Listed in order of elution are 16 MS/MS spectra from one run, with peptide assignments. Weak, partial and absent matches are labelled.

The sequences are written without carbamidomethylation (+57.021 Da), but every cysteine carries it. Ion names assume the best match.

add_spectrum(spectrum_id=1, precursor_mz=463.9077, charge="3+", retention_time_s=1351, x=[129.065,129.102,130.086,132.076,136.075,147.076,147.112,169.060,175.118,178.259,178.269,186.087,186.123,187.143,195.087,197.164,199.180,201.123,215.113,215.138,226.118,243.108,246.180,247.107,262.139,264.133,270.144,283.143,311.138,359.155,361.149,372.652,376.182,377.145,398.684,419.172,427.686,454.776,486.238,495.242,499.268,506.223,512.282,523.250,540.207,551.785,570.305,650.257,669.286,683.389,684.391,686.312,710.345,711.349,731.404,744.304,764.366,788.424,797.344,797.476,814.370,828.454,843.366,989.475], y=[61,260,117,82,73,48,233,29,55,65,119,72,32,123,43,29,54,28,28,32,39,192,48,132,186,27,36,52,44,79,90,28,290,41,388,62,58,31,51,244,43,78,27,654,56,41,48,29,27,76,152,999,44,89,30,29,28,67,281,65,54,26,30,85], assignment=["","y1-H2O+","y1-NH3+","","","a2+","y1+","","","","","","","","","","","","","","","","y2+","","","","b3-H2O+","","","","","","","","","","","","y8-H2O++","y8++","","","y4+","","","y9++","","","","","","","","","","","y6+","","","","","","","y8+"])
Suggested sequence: SSIIPQDHHEVK (highly likely, 90%)
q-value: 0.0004; Residues whose order the peaks leave open: S1-I3, P5-Q6, D7-H8, H9-E10
Probable co-eluting peptide: GGQYFNDK/2 at m/z 464.71, with b3+ 243.108, y2+ 262.139, y3+ 376.182, y4+ 523.250, y5+ 686.312, y6+ 814.370

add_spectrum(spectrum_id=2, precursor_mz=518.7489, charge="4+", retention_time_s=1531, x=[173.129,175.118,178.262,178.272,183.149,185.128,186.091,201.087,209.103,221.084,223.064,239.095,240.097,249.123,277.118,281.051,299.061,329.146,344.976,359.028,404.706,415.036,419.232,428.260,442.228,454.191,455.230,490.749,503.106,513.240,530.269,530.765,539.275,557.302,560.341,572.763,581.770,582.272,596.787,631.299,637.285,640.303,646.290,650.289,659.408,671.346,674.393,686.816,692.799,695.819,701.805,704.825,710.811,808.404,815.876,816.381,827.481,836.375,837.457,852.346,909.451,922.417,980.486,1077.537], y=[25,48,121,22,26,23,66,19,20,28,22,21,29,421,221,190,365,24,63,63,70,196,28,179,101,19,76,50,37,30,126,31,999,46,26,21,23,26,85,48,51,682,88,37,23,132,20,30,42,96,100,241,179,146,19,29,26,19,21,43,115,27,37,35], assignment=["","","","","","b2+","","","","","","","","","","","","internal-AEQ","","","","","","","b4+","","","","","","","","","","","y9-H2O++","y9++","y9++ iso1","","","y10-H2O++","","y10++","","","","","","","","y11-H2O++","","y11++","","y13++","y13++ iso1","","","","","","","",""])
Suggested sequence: IAEQPLEEEEDEDRKNK (highly likely, 90%)
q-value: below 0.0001; Protein match: Ermin (ERMN, A0A096MV43); Residues whose order the peaks leave open: I1-A2, E3-Q4, P5-L6, E9-K17
Probable co-eluting peptide: FESDPATHNEPGVR/3 at m/z 519.24, with y1+ 175.118, b2+ 277.118, y4+ 428.260, y5+ 557.302, y6+ 671.346, y7+ 808.404, y8+ 909.451, y9+ 980.486, y10+ 1077.537

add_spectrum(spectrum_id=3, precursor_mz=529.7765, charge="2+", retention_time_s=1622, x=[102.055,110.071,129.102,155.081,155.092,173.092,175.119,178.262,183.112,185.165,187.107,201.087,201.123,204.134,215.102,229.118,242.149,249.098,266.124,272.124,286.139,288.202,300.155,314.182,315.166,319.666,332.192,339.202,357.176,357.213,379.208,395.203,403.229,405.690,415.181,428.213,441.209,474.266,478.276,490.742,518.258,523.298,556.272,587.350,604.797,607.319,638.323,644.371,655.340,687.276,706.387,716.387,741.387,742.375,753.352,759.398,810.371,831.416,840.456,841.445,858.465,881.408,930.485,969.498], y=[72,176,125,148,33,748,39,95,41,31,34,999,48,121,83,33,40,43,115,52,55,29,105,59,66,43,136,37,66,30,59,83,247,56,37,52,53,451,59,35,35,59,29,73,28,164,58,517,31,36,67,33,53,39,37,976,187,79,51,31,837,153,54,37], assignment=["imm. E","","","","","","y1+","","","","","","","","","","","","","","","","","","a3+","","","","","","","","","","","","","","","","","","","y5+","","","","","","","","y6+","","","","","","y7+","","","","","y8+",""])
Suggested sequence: QVDEELLGR (highly likely, 90%)
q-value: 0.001; Protein match: PAT1 homolog 2 (PATL2, A0A096NLY6); Residues whose order the peaks leave open: E5-G8

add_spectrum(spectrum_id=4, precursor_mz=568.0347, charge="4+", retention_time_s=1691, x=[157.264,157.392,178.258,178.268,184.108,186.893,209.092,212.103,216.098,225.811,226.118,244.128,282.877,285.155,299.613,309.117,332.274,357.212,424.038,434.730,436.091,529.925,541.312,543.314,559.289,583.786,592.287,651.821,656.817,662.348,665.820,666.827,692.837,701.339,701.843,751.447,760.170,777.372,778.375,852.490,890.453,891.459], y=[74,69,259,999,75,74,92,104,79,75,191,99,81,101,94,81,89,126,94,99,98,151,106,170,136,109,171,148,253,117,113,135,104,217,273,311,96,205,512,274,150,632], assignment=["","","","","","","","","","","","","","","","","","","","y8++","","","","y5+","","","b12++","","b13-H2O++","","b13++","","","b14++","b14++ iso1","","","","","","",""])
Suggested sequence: KPNTVSTSHSGSFAPNNPDLAK (about even, 60%)

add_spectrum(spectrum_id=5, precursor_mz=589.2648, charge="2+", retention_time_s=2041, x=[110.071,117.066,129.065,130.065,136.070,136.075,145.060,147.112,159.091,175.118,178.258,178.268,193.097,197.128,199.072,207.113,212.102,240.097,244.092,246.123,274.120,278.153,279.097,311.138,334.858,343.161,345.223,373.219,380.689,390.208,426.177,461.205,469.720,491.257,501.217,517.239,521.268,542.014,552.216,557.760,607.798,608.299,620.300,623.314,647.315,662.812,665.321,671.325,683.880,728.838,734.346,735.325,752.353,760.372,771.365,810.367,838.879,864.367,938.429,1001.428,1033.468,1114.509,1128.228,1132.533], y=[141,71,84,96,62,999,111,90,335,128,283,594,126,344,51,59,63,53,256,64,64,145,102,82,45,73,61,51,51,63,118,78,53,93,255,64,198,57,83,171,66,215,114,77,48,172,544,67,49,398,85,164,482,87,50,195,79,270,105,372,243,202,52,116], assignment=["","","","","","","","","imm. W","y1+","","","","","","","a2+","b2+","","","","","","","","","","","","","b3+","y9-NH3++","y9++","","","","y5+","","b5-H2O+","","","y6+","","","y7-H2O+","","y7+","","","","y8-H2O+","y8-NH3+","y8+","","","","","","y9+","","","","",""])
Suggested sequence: [Gln->pyro-Glu]-QQWSGSGTTSR (almost certain, 99%)
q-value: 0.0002; Protein match: ADP-ribosyl cyclase/cyclic ADP-ribose hydrolase 1 (CD38, A0A096NZG8); Residues whose order the peaks leave open: Q1-Q2, G7-S10

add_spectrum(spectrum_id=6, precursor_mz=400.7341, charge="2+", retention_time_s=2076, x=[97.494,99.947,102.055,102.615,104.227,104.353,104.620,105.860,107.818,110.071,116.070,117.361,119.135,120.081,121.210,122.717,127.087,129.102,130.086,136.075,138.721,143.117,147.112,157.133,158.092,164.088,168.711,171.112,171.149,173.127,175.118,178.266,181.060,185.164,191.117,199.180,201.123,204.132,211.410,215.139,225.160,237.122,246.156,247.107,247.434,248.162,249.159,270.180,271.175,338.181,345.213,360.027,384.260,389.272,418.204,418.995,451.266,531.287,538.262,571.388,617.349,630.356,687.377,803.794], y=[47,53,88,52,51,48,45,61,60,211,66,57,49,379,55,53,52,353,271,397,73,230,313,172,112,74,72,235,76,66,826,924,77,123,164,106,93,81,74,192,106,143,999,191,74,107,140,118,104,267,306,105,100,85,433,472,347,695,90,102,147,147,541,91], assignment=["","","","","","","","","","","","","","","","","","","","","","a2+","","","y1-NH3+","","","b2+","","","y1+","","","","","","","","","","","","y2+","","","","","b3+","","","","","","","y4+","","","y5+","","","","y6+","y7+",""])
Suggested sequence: LGVLGDAR (almost certain, 99%)
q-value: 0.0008; Protein match: Arf-GAP with GTPase, ANK repeat and PH domain-containing protein 2 (AGAP2, A0A096NYF0); Residues whose order the peaks leave open: G5-D6

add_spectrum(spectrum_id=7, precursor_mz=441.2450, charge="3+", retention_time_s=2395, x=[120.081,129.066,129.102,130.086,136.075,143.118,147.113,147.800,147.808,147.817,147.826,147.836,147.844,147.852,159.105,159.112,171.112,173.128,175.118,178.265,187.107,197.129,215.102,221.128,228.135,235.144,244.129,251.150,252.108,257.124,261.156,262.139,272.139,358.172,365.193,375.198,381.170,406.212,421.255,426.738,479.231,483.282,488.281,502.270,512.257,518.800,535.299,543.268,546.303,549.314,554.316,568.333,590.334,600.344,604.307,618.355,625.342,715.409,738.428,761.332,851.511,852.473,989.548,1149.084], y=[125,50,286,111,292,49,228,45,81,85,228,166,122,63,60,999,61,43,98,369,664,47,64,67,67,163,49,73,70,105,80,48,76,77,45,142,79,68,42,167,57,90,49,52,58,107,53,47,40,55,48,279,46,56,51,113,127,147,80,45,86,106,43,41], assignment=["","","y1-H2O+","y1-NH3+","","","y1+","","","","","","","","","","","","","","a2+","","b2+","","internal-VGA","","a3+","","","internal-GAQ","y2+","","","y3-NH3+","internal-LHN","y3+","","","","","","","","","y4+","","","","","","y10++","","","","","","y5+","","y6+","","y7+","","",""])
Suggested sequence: DVGAQILLHNNK (almost certain, 99%)
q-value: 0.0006; Protein match: Cytosolic non-specific dipeptidase (CNDP1, A0A096N137); Residues whose order the peaks leave open: D1-V2, G3-Q5

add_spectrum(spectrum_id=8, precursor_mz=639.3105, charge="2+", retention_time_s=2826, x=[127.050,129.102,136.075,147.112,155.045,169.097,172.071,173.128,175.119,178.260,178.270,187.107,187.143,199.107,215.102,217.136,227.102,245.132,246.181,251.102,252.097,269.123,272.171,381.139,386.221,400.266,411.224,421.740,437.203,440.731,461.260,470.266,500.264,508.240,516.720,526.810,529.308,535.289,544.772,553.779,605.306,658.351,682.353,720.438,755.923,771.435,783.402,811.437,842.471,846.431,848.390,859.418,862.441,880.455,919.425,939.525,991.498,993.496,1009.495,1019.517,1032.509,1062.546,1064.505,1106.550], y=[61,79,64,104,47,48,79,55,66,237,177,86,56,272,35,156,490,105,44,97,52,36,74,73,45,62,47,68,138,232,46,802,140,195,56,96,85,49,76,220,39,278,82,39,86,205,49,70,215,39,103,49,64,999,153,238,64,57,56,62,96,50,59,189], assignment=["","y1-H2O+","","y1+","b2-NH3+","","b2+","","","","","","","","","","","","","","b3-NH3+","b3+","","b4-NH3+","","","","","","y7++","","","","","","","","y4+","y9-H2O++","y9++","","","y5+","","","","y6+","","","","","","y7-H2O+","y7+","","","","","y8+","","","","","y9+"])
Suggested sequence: GNPEPTFTWTK (almost certain, 99%)
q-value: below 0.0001; Protein match: Neural cell adhesion molecule L1-like protein (CHL1, A0A096N2A7); Residues whose order the peaks leave open: G1-N2, T8-T10
Probable co-eluting peptide: MLLADQGQSWK/2 at m/z 638.82, with b2+ 245.132, y5+ 605.306, y7+ 848.390, y8+ 919.425, y9+ 1032.509

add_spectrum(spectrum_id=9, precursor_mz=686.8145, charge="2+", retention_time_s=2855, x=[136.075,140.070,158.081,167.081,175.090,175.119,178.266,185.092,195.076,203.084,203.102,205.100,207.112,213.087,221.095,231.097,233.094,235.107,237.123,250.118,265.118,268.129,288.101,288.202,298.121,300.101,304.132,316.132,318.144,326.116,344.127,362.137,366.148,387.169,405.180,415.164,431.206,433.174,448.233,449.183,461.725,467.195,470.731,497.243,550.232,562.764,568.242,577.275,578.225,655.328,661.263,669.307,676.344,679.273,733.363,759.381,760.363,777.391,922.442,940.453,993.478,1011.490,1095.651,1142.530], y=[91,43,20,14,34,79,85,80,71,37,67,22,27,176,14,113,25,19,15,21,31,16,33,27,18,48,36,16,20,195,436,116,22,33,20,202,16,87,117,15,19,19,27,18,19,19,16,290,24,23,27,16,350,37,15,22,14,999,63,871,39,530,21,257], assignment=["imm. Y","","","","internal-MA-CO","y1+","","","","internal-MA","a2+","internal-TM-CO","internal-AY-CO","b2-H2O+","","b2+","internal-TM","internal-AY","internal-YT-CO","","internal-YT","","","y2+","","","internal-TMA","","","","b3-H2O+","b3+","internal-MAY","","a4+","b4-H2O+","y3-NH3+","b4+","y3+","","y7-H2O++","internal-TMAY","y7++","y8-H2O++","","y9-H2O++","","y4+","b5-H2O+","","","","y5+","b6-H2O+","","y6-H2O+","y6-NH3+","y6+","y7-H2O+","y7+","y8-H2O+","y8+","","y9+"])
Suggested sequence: ETMAYTVECLR (almost certain, 99%)
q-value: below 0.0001; Protein match: Cytochrome b-c1 complex subunit 2, mitochondrial (UQCRC2, A0A096NHA5); Residues whose order the peaks leave open: E1-T2

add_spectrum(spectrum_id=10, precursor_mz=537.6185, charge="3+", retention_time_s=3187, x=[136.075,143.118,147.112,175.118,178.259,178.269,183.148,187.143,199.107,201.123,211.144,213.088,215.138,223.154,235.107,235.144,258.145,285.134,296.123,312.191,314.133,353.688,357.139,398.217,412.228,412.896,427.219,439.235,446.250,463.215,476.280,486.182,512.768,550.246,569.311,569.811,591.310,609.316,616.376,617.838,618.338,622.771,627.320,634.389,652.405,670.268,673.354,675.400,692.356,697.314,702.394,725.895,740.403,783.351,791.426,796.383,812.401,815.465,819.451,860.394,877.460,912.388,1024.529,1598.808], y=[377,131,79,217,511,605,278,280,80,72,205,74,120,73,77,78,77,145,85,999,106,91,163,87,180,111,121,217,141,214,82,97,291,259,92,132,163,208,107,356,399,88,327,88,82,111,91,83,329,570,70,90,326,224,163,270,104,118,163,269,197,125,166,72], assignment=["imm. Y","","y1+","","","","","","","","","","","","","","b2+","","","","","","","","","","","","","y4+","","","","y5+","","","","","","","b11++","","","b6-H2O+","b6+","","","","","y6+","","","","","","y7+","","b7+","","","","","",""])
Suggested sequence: EKPLALYVFSSNDK (almost certain, 99%)
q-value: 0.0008; Protein match: Aldehyde dehydrogenase (ALDH3A1, A0A2I3N1J3); Residues whose order the peaks leave open: E1-K2, P3-L6, N12-D13
Probable co-eluting peptide: LPTDPSGDEPIFHISHIDR/4 at m/z 537.27, with y1+ 175.118, b2+ 211.144, b3+ 312.191, b4+ 427.219, y5+ 627.320, y6+ 740.403, b8+ 783.351, y7+ 877.460, b9+ 912.388, y8+ 1024.529

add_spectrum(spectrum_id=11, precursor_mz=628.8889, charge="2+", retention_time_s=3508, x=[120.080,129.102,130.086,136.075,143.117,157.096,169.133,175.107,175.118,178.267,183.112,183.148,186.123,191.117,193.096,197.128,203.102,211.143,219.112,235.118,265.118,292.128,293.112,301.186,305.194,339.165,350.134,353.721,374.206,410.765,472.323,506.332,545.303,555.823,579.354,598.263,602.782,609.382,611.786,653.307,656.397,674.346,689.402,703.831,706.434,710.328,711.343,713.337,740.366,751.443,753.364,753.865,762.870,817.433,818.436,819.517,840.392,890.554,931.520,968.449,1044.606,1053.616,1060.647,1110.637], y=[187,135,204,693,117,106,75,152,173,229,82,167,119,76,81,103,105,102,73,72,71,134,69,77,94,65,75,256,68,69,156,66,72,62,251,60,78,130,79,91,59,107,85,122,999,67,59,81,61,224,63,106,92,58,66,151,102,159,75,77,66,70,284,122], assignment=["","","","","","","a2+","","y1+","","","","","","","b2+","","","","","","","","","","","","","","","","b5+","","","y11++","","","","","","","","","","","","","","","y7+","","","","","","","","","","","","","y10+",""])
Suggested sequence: VPPVLPAPLTPR (highly likely, 90%)
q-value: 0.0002; Protein match: Centrosomal protein 170B (CEP170B, A0A096NK34); Residues whose order the peaks leave open: P3-L5, P6-P11

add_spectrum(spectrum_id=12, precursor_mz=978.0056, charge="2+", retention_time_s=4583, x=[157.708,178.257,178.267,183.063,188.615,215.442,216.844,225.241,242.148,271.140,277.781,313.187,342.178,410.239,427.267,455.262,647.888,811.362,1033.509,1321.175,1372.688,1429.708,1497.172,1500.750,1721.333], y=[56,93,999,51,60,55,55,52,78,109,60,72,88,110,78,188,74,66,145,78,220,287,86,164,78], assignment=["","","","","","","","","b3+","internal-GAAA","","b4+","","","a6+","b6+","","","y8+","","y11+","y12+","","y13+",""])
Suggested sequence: ALGAAAAGPELAQLQEMWK (highly likely, 90%)
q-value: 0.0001; Protein match: Spectrin beta chain (SPTBN2, A0A096MRI4); Residues whose order the peaks leave open: A1-G3, P9-L11, A12-K19

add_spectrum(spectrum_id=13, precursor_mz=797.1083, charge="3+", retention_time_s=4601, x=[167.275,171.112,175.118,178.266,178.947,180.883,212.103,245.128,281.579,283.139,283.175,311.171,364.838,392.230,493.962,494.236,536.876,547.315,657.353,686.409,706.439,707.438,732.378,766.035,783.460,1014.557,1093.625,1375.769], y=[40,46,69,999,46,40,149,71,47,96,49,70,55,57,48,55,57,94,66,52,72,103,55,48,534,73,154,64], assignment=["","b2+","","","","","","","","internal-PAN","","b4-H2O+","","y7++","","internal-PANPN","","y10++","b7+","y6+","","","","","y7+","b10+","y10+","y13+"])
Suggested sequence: AVASLNTPFIPANPNVPPLESIK (highly likely, 90%)
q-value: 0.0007; Protein match: Bifunctional epoxide hydrolase 2 (EPHX2, A0A096NDX1); Residues whose order the peaks leave open: A1-V2, A3-T7, P8-I10, P11-N13, P14-V16, P18-K23

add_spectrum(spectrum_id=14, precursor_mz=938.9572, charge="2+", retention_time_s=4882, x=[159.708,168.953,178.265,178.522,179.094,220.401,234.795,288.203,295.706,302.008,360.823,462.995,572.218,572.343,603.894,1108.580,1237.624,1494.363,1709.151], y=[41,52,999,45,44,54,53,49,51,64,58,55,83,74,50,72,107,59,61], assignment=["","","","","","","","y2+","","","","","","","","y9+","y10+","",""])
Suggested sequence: IDPENAEFLTALCDLR (about even, 60%)

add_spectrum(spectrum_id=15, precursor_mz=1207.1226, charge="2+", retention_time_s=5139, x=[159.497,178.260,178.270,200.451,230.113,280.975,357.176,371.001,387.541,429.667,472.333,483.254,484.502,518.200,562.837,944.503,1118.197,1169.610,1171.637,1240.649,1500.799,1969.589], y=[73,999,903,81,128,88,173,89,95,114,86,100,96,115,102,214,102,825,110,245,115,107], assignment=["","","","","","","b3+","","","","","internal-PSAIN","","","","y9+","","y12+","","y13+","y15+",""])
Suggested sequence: VQEIWQEFLAPGAPSAINLDSK (about even, 60%)

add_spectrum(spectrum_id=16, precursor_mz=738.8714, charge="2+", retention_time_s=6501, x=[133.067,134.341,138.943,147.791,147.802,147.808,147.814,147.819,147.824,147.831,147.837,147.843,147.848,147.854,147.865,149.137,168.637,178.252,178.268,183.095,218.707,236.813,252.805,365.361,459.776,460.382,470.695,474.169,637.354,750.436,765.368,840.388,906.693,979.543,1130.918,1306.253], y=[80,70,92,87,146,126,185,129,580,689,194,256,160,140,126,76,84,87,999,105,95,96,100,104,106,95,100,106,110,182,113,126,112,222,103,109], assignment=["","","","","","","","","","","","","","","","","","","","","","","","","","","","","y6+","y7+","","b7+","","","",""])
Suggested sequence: DYFGPFLTSSKSK (about even, 60%)

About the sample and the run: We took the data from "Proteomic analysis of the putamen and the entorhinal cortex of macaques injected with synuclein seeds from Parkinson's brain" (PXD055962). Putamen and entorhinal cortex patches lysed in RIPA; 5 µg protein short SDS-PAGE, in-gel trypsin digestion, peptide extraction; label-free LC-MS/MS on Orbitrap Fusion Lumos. Experimental condition: organism: Papio (baboon). Protease used: trypsin. Data were collected with HCD fragmentation on Orbitrap Fusion Lumos.